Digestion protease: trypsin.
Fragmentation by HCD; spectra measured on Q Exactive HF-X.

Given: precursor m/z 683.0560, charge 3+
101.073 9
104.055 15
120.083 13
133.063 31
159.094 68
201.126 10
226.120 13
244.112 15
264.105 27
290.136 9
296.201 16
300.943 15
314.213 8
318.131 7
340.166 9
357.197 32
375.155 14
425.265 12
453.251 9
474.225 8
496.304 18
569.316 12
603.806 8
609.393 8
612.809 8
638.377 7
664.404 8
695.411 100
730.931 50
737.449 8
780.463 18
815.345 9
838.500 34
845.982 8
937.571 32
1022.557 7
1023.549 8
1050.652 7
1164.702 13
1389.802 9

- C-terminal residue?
  Arginine, written R.

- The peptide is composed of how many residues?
  The peptide has 18 residues.

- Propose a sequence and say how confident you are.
  1. IGWMVAPQNIVTQLAHIR 0.99

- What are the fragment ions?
  * 695.41 = y12(2+)
* 159.09 = Imm-W
* 730.93 = y13(2+)
* 838.50 = y7
* 357.20 = b3
* 937.57 = y8
* 780.46 = y14(2+)
* 496.30 = y4
* 296.20 = internal-IVT-H2O
* 244.11 = internal-GW
* 104.06 = Imm-M
* 375.16 = internal-GWM
* 1164.70 = y10
* 226.12 = internal-PQ
* 425.27 = y3
* 201.13 = internal-VT
* 453.25 = internal-PQNI
* 1389.80 = y12
* 290.14 = internal-WM-CO
* 340.17 = internal-PQN
* 101.07 = Imm-Q
* 314.21 = internal-IVT
* 737.45 = y6
* 609.39 = y5
* 474.23 = internal-GWMV
* 845.98 = y15(2+)
* 1050.65 = y9
* 638.38 = y11-NH3(2+)
* 318.13 = internal-WM

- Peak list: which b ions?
  b3.

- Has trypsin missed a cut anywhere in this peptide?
  No.

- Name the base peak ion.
  You are looking at y12(2+) at m/z 695.411, which corresponds to the last 12 residues (PQNIVTQLAHIR), charge 2+.

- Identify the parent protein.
  PLP-dependent aminotransferase family protein (MX635_00500, A0AAW8R5D8, Carnobacterium divergens), residues 336 to 353 (not unique: other genes encoding it, 1).